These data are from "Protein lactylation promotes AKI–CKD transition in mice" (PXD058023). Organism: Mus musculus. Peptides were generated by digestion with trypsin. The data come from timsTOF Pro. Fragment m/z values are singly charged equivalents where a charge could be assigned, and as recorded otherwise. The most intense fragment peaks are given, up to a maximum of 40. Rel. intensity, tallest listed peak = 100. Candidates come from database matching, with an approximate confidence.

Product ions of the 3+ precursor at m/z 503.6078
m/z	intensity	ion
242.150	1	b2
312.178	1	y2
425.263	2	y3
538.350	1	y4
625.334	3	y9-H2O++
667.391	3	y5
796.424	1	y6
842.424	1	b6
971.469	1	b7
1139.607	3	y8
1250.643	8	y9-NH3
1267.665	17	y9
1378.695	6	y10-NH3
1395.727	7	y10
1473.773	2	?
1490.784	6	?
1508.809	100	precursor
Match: LQQEK[hydroxyisobutyryl]EELIHR
Match confidence: 80%